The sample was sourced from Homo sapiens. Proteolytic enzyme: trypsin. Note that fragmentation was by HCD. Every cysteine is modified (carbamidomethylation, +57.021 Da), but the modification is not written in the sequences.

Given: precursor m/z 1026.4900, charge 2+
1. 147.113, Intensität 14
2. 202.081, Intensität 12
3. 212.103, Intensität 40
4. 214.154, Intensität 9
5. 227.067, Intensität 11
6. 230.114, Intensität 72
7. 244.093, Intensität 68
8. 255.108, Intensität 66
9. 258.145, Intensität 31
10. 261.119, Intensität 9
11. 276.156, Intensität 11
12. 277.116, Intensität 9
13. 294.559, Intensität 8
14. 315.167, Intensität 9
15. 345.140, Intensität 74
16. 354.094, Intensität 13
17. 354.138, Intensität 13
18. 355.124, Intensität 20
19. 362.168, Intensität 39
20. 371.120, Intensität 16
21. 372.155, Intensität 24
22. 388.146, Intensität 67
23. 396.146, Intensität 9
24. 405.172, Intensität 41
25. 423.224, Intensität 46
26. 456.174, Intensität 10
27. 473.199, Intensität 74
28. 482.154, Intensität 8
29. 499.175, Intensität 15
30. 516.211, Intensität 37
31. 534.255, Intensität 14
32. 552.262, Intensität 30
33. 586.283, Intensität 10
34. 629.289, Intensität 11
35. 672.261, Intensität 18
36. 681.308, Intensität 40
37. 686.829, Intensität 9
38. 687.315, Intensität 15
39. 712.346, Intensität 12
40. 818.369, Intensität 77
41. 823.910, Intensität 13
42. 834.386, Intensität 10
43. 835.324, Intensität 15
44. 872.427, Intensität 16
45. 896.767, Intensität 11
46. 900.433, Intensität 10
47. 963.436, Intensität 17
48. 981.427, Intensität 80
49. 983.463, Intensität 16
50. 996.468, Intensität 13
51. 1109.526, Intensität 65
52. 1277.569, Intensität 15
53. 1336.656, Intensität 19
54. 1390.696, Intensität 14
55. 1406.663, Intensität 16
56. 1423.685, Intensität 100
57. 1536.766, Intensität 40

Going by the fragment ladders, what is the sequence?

A precursor at m/z 1026.4900 with charge 2+ means a neutral mass of 2050.965 Da.

y-ion ladder, read starting at the C-terminus, from H2O plus a proton (19.018):
y1 147.113: +128.095 = K
y2 276.156: +129.043 = E
y3 423.224: +147.068 = F
y4 552.262: +129.038 = E
y5 681.308: +129.046 = E
y6 818.369: +137.061 = H
y7 981.427: +163.058 = Y
y8 1109.526: +128.099 = K
y10 1336.656: +227.130 = perhaps A + R, or L/I + N, or Q + V (order unknown)
y11 1423.685: +87.029 = S
y12 1536.766: +113.081 = L/I
Step from the last y ion to MH+: 515.21 = an open gap

Starting from a proton (1.007), the b series reads from the N-terminus:
b? 388.146: +387.139 = an open gap
b? 516.211: +128.065 = Q
b? 629.289: +113.078 = L/I

Combined: <gap 387.139>QLS<gap 227.130>KYHEEFEK. These steps give only the mass of each gap. Each L may be isoleucine.

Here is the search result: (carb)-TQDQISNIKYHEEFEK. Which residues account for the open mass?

(carb)-TQD weighs 387.139, for the gap of 387.139.
NI weighs 227.127, for the gap of 227.130.
Calculated mass 2050.960 Da; observed 2050.965 Da.

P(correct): 99%
Ion assignments: 147.113 [y1] | 276.156 [y2] | 423.224 [y3] | 552.262 [y4] | 681.308 [y5] | 818.369 [y6] | 981.427 [y7] | 1109.526 [y8] | 1336.656 [y10] | 1423.685 [y11] | 712.346 [y11++] | 1536.766 [y12] | 388.146 [b3] | 516.211 [b4] | 629.289 [b5] | 258.145 [y2-H2O] | 534.255 [y4-H2O] | 1406.663 [y11-NH3] | 823.910 [y13-H2O++] | 255.108 [b2-H2O] | 371.120 [b3-NH3] | 499.175 [b4-NH3] | 202.081 [int SN] | 244.093 [int QD] | 277.116 [int EF] | 315.167 [int ISN]